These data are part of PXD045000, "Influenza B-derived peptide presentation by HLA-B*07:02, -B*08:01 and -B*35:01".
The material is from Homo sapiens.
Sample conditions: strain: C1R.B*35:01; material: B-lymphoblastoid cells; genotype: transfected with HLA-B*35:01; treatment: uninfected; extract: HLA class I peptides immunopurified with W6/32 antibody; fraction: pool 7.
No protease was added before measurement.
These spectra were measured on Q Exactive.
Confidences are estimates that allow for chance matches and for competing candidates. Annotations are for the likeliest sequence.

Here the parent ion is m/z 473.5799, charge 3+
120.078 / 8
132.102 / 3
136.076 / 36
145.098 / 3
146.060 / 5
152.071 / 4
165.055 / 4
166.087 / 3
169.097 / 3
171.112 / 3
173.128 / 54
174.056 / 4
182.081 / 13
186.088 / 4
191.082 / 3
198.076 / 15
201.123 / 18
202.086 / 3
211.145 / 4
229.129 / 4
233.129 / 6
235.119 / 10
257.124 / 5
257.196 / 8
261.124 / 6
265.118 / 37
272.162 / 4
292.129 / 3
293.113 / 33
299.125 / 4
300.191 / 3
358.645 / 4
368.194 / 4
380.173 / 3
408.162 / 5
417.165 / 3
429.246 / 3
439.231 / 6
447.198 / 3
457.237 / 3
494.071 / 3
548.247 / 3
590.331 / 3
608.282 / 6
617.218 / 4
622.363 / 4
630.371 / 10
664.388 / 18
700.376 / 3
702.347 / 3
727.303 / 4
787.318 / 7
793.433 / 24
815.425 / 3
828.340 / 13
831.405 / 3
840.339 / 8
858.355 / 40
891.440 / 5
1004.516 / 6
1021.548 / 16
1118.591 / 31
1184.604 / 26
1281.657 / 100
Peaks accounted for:
  136.076 immonium Y
  182.081 y1
  235.119 b2
  380.173 b3-H2O
  608.282 b5-H2O
  664.388 y5
  793.433 y6
  891.440 y7-NH3
  1004.516 y8-NH3
  1021.548 y8
  1184.604 y9
  1281.657 y10
Call: HPYLDEGRLRY, 0.99
Modifications: none
Elemental formula: C64H95N19O18
Calculated monoisotopic mass: 1417.7102 Da
Mass error: +5.4 ppm
Matched intensity: 38%
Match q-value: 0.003
Protein's organism: Homo sapiens
Measured neutral mass: 1417.718 Da